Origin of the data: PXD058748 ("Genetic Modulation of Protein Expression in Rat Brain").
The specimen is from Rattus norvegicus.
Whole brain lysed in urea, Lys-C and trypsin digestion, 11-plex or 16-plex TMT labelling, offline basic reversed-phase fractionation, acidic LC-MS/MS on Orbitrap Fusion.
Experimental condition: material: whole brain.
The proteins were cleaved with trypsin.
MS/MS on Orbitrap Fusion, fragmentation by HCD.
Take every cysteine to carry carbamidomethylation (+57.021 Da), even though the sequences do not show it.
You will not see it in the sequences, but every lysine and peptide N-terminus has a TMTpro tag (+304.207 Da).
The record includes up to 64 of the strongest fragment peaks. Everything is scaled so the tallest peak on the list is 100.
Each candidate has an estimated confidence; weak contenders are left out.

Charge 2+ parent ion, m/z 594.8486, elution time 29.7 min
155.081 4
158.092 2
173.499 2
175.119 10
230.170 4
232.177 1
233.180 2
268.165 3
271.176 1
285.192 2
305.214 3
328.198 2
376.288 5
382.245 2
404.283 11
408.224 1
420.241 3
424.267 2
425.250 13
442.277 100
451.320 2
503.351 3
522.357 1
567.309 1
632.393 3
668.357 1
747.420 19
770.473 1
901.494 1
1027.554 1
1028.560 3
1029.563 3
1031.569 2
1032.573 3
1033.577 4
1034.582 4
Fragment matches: PG internal at 155.081 | y1-NH3 at 158.092 | y1 at 175.119 | PGI internal at 268.165 | y2-NH3 at 271.176 | cleaved tag at 305.214 | y3-NH3 at 328.198 | a1 at 376.288 | b1 at 404.283 | y4-H2O at 424.267 | y4-NH3 at 425.250 | y4 at 442.277 | b2 at 503.351 | b3 at 632.393 | b4 at 747.420 | b6 at 901.494
Interpretation: VVEDPGIR (confidence 99%)
Formula: C46[13C]7H90N12[15N]2O16 | Matched intensity: 81% | Cleavages seen: 6 of 7 | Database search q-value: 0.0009 | Measured neutral mass: 1187.683 Da | Residues the ladder does not order: P5-G6